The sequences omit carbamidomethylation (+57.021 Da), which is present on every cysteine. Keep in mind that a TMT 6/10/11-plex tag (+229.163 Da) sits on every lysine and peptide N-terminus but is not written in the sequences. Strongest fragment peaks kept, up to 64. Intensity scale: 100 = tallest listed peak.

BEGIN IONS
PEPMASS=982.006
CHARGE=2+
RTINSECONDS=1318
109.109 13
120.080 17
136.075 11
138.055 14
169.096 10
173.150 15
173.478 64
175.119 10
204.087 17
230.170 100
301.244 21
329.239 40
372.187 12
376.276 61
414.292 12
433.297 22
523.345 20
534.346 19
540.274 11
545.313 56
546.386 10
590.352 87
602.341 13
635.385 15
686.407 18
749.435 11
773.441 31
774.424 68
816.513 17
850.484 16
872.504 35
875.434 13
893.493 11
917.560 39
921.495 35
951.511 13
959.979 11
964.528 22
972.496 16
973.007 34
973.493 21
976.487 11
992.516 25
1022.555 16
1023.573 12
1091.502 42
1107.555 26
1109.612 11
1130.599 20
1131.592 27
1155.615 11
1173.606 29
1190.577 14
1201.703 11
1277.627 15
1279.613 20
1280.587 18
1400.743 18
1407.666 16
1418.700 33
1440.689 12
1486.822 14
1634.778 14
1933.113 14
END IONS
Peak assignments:
- y1, 376.276
- y2, 523.345
- y3, 686.407
- y4, 773.441
- y5, 872.504
- y11, 1418.700
- y13, 1634.778
- b1, 329.239
- b3, 545.313
- b4, 602.341
- b7, 875.434
- b8, 976.487
- b9, 1091.502
- b10, 1190.577
- b11, 1277.627
- b12, 1440.689
- a1, 301.244
- precursor-18^2, 973.007
- precursor-17^2, 973.493
- imm F, 120.080
- imm Y, 136.075
- cleaved tag, 230.170
Call: VTDGSGETDVSYFK
Probability correct: 0.99
PTMs: only the fixed ones
Monoisotopic mass: 1961.9988 Da
Bonds covered: 10 of 13
Protein: Uncharacterized protein (CHLRE_10g452450v5, A0A2K3DB95)
Position in protein: 899-912
Residues whose order the peaks leave open: T2-D3, S5-E7

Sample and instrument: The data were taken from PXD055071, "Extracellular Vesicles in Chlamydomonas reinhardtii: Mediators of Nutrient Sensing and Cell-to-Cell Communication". Taxonomy: Chlamydomonas reinhardtii. Sample conditions: material: extracellular vesicles from culture medium. enzyme=trypsin. Data were collected with HCD fragmentation on Orbitrap Fusion.